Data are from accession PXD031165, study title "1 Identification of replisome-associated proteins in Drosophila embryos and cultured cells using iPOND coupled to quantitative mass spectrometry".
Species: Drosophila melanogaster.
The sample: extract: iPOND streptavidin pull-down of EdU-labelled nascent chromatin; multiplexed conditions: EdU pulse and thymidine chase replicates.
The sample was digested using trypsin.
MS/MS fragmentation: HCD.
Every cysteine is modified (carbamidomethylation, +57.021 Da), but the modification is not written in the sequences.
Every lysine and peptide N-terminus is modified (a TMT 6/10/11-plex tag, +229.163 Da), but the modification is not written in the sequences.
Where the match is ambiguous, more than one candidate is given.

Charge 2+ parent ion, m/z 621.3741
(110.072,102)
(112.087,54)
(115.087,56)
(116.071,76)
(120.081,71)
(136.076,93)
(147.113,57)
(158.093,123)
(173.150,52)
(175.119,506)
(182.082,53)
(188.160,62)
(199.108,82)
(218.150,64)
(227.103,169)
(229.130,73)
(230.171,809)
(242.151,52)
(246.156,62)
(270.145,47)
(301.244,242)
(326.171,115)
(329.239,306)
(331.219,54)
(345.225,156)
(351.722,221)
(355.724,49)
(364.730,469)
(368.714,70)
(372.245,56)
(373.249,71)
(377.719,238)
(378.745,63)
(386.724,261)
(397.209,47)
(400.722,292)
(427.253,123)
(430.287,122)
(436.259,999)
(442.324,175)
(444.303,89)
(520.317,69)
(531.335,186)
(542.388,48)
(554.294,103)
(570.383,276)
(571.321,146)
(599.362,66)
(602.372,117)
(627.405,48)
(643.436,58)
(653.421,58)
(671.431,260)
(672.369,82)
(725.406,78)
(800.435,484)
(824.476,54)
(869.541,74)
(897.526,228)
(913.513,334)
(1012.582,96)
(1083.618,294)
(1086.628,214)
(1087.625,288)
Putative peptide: VLQTPEVAR
Assignment confidence: 99%
Mods: only the fixed ones
Mass error: -0.5 ppm
Intensity explained: 48%
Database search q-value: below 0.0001
Protein match: AT21416p (Past1, Q8T8W3)
Peaks accounted for:
175.119,y1 +R
246.156,y2 +A
345.225,y3 +V
571.321,y5 +PE
672.369,y6 +T
800.435,y7 +Q
400.722,y7++
913.513,y8 +L
329.239,b1 +V
442.324,b2 +L
570.383,b3 +Q
671.431,b4 +T
897.526,b6 +PE
158.093,y1-NH3
229.130,y2-NH3
554.294,y5-NH3
653.421,b4-H2O
301.244,a1
542.388,a3
643.436,a4
326.171,internal PEV
397.209,internal PEVA
112.087,Imm-R-NH3
230.171,tag ion